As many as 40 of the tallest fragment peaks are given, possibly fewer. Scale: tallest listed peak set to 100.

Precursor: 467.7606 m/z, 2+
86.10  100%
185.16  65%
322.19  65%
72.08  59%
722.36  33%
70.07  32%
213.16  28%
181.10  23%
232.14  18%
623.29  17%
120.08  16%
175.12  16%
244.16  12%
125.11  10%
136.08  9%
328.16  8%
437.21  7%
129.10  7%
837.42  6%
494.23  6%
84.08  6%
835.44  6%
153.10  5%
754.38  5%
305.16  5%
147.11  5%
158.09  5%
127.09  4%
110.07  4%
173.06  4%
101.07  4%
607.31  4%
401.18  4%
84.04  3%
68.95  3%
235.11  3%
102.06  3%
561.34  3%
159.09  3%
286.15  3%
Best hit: VIVWDFR
Confidence in the match: 99%
Modifications: none
Elemental formula: C46H67N11O10
Precursor mass error: -0.6 ppm
Explained intensity: 70%
Cleavages seen: 6 of 6
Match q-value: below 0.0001
Protein: Uncharacterized protein (PTTT1_LOCUS10811, A0A8J9X199)
Protein positions: 7-13
Protein's organism: Phaeodactylum tricornutum
Neutral mass: 933.507 Da
Marked peaks:
ion	m/z
V immonium	72.08
L/I immonium	86.10
F immonium	120.08
y1-NH3	158.09
W immonium	159.09
y1	175.12
a2	185.16
b2	213.16
internal-VW	286.15
y2-NH3	305.16
y2	322.19
internal-VWD	401.18
y3	437.21
y4	623.29
y5	722.36
y6	835.44

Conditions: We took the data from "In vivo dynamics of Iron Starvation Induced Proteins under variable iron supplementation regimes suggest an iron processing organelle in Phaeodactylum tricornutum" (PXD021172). The material is from Phaeodactylum tricornutum. Experimental condition: material: cells. The digestion used trypsin. Source instrument: Q Exactive Plus.